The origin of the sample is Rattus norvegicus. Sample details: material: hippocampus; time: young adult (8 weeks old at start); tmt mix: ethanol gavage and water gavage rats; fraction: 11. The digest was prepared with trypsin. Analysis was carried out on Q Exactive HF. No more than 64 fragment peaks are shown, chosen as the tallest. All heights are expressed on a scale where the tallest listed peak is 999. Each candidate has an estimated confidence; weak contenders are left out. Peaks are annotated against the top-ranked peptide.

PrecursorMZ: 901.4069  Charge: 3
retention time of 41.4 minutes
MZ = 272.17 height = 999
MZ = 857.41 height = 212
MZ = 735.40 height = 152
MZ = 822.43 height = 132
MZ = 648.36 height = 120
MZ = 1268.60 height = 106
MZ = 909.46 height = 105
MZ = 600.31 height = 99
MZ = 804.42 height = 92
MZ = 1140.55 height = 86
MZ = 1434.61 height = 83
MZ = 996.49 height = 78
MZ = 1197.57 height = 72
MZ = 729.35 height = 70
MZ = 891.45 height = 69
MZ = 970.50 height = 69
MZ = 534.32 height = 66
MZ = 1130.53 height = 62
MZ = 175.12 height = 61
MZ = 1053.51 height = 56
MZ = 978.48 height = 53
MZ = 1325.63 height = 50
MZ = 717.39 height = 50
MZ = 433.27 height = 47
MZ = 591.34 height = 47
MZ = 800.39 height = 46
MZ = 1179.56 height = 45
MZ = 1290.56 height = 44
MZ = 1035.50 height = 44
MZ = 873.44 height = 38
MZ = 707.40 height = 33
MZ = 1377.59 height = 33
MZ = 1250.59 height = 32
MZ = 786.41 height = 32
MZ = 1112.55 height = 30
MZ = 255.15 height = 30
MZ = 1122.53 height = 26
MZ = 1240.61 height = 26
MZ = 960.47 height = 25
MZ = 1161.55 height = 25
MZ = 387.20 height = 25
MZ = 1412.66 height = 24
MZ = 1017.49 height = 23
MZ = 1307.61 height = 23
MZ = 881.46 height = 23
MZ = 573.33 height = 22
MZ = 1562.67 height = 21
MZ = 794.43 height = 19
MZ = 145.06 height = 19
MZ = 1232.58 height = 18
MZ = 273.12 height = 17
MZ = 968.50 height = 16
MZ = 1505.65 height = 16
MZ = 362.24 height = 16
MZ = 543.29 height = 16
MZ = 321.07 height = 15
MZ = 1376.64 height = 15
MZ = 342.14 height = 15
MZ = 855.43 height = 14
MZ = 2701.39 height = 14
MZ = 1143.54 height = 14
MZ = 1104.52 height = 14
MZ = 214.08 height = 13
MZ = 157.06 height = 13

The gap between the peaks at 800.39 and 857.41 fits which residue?
The distance between the peaks is 57.02, which fits the residue mass of glycine (G), 57.02.

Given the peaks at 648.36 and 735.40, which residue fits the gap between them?
The observed gap, 87.04, agrees with the residue mass of serine (S), 87.03.

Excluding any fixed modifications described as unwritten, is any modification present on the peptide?
Yes, the peptide carries a TMTpro tag on the N-terminus, carbamidomethylation on C16 and carbamidomethylation on C17.

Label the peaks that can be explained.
[(145.06, "int(GS)"), (175.12, "y1"), (255.15, "y2-NH3"), (272.17, "y2"), (273.12, "int(GSGA)"), (321.07, "int(C(cam)C(cam))"), (362.24, "b1"), (387.20, "y3"), (433.27, "b2"), (534.32, "b3"), (543.29, "y5"), (573.33, "b4-H2O"), (591.34, "b4"), (600.31, "y6"), (648.36, "b5"), (707.40, "a6"), (717.39, "b6-H2O"), (729.35, "y7"), (735.40, "b6"), (794.43, "a7"), (800.39, "y8"), (804.42, "b7-H2O"), (822.43, "b7"), (857.41, "y9"), (881.46, "a8"), (891.45, "b8-H2O"), (909.46, "b8"), (968.50, "a9"), (970.50, "y10"), (978.48, "b9-H2O"), (996.49, "b9"), (1035.50, "b10-H2O"), (1053.51, "b10"), (1112.55, "a11"), (1122.53, "b11-H2O"), (1130.53, "y11"), (1140.55, "b11"), (1179.56, "b12-H2O"), (1197.57, "b12"), (1240.61, "a13"), (1250.59, "b13-H2O"), (1268.60, "b13"), (1290.56, "y12"), (1307.61, "b14-H2O"), (1325.63, "b14"), (1377.59, "y13"), (1412.66, "b15"), (1434.61, "y14"), (1505.65, "y15"), (1562.67, "y16")]

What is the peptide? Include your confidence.
(tmtpro)-GATGGSSSSGSGAGSC(cam)C(cam)LGAEGGVDPR - 99%

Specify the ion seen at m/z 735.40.
The ion b6 accounts for m/z 735.40: the first 6 residues (GATGGS), charge 1+.